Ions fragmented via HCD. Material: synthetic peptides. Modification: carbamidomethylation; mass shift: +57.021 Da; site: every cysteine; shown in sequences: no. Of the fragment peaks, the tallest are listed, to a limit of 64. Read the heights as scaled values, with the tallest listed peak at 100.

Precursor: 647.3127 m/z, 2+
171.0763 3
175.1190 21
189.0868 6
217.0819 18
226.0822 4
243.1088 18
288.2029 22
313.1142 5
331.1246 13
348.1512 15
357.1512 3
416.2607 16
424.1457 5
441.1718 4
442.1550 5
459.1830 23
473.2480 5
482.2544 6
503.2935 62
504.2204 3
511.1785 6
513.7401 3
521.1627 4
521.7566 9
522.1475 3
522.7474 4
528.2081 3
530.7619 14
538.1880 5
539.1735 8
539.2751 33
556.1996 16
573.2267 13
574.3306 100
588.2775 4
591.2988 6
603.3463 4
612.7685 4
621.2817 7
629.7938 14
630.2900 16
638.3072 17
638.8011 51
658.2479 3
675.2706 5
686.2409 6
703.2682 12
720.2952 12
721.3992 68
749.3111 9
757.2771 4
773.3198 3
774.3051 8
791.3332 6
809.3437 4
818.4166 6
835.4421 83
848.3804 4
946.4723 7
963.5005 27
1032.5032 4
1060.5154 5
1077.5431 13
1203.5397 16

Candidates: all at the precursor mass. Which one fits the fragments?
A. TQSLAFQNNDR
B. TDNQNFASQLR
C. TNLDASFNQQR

B; TDNQNFASQLR. Series b and y, matched ions: 1 for A, 17 for B and 1 for C.

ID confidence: 0.99
Fragment assignments:
- 175.1190: y1
- 189.0868: a2
- 217.0819: b2
- 243.1088: internal NQ
- 288.2029: y2
- 313.1142: b3-18
- 331.1246: b3
- 357.1512: internal NQN
- 416.2607: y3
- 441.1718: b4-18
- 442.1550: b4-17
- 459.1830: b4
- 473.2480: y8-18^2+
- 482.2544: y8^2+
- 503.2935: y4
- 504.2204: internal NQNF
- 530.7619: y9-17^2+
- 539.2751: y9^2+
- 556.1996: b5-17
- 573.2267: b5
- 574.3306: y5
- 588.2775: y10-17^2+
- 638.3072: prec-18^2+
- 638.8011: prec-17^2+
- 703.2682: b6-17
- 720.2952: b6
- 721.3992: y6
- 773.3198: b7-18
- 774.3051: b7-17
- 791.3332: b7
- 818.4166: y7-17
- 835.4421: y7
- 946.4723: y8-17
- 963.5005: y8
- 1060.5154: y9-17
- 1077.5431: y9